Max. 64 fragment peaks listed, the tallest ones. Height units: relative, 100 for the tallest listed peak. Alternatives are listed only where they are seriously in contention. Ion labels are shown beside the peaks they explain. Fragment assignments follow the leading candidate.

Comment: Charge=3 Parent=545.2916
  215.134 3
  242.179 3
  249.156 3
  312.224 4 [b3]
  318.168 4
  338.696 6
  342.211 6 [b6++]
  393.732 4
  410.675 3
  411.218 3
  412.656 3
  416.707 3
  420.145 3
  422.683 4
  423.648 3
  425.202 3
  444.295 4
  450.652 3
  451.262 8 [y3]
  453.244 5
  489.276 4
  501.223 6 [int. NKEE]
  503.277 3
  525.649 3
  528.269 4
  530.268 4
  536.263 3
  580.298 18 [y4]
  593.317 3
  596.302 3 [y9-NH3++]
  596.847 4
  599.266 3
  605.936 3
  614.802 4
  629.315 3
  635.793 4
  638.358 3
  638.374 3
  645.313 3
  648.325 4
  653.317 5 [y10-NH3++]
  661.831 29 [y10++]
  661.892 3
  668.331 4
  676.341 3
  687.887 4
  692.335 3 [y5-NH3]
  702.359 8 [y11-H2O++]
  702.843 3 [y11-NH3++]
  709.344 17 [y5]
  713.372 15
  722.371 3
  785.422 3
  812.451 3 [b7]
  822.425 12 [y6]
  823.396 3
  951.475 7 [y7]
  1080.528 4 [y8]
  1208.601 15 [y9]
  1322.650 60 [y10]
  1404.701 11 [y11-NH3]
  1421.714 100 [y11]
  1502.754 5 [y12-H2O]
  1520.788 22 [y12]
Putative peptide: IVVNKEEIEEYLR
Estimated probability: 99%
PTMs: none; Elemental formula: C73H120N18O24; Calculated mass: 1632.8723 Da; Precursor mass error: -11.8 ppm; Matched intensity: 69%; Measured neutral mass: 1632.853 Da

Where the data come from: Proteins were proteolysed with trypsin.